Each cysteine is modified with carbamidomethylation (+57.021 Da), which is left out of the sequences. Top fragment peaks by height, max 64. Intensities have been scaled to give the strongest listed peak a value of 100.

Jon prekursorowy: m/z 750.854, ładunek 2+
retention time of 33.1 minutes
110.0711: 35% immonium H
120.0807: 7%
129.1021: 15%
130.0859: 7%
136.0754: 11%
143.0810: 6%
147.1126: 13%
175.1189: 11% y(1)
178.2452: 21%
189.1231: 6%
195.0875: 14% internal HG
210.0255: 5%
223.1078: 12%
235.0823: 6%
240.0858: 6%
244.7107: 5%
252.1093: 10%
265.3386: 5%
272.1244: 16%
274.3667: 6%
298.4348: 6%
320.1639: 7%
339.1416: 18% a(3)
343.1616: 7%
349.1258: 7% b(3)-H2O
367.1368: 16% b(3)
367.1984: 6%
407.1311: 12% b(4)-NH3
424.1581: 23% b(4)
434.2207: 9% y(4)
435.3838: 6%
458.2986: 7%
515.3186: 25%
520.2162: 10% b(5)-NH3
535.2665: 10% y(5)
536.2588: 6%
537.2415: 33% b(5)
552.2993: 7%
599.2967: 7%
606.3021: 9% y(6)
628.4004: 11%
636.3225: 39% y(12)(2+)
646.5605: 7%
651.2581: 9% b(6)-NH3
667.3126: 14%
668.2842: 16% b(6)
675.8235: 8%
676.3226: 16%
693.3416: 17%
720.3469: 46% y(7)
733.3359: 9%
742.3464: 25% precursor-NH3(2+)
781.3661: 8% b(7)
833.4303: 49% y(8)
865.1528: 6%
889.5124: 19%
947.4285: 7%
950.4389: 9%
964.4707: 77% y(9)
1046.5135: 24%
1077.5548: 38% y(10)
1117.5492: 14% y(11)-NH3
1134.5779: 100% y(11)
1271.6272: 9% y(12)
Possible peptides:
  NN[+0.9840]HGLMINATGMAR [0.70]
  N[+0.9840]NHGLMINATGMAR [0.30]
Same sequence; the site is what is uncertain.

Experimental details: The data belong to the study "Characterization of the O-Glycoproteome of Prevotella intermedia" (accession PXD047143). In terms of species, the sample is from Prevotella intermedia ATCC 25611 = DSM 20706. Sample details: strain: ATCC 25611. The proteins underwent trypsin digestion. Instrument = Orbitrap Fusion Lumos.